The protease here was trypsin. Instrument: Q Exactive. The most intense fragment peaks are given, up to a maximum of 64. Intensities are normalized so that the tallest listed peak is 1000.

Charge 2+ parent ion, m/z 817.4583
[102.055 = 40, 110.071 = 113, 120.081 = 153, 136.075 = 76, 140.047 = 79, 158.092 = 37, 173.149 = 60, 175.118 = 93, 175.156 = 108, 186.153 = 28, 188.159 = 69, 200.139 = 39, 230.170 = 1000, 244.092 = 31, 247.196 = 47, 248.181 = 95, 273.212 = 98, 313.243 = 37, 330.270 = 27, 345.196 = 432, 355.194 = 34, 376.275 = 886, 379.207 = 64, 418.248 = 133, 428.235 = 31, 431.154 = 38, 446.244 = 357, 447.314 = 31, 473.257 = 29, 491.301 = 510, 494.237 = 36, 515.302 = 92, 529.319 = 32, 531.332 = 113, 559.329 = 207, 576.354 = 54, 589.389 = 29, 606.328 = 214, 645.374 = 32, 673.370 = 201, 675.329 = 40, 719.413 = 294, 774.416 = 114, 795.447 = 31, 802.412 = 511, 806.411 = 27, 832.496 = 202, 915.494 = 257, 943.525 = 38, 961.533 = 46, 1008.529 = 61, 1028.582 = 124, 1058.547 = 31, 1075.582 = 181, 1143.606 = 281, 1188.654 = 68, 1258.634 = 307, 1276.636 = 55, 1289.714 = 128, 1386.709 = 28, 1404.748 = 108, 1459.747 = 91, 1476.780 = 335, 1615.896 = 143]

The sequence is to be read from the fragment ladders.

Converting the precursor at m/z 817.4583 (2+) to neutral mass gives 1632.902 Da.

The y series is read from the C-terminus and starts from water plus a proton (19.018):
y1 376.275: +357.257 = K(+229.16)
y2 491.301: +115.026 = D
y3 606.328: +115.027 = D
y4 719.413: +113.085 = L/I
y5 832.496: +113.083 = L/I
y6 961.533: +129.037 = E
y7 1075.582: +114.049 = N
y9 1289.714: +214.132 = a mass that would fit L/I + T
Difference between MH+ and the last y ion: 344.20 = D with the terminal +229.16

b ladder as read from the N-terminus, with a proton (1.007) as the base:
b1 345.196: +344.189 = D with the terminal +229.16
b2 446.244: +101.048 = T
b3 559.329: +113.085 = L/I
b4 673.370: +114.041 = N
b5 802.412: +129.042 = E
b6 915.494: +113.082 = L/I
b7 1028.582: +113.088 = L/I
b8 1143.606: +115.024 = D
b9 1258.634: +115.028 = D
From the last b ion to the whole peptide (MH+, less water): 357.26 = K(+229.16)

This spectrum was matched to (+229.16)-DTINEILDDK(+229.16), which has a computed mass of 1632.898 Da. Note that the steps do not separate L from I.

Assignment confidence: confident
Fragment matches: imm(E) 102.055, intact tag 230.170, int(NE) 244.092, b1 345.196, y1 376.275, a2 418.248, b2-H2O 428.235, b2 446.244, y2 491.301, a3 531.332, b3 559.329, y3 606.328, a4 645.374, b4 673.370, y4 719.413, a5 774.416, b5 802.412, y5 832.496, b6 915.494, y6-H2O 943.525, y6 961.533, b7 1028.582, y7-NH3 1058.547, y7 1075.582, b8 1143.606, b9 1258.634, y9 1289.714